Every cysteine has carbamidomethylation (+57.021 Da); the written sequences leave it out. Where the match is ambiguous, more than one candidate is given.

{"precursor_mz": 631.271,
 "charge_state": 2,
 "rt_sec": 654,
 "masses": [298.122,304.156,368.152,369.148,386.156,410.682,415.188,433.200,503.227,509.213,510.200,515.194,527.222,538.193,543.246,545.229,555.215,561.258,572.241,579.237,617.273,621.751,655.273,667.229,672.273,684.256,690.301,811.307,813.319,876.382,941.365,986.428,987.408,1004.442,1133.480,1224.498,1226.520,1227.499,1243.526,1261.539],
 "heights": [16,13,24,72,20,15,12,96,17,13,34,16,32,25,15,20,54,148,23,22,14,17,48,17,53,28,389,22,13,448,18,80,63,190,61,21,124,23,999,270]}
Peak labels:
- 304.156: y2 +ER
- 433.200: y3 +E
- 561.258: y4 +Q
- 690.301: y5 +E
- 876.382: y6 +W
- 1004.442: y7 +Q
- 1133.480: y8 +E
- 572.241: b4
- 415.188: y3-H2O
- 543.246: y4-H2O
- 986.428: y7-H2O
- 987.408: y7-NH3
- 368.152: b3-H2O
- 555.215: b4-NH3
- 684.256: b5-NH3
- 941.365: b7-NH3
- 1261.539: precursor
First choice: QEQWEQEER, secure
Molecular formula: C52H76N16O21
Calculated monoisotopic mass: 1260.5371 Da
Matched intensity: 54%
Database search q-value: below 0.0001
Organism: Periconia digitata
Observed mass: 1260.527 Da
Residues whose order the peaks leave open: E8-R9

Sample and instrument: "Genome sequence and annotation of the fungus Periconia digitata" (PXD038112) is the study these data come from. The origin of the sample is Periconia digitata. The sample: strain: Y3 (CNCM I-4278); material: mycelium. Digest: trypsin. The instrument was timsTOF Pro.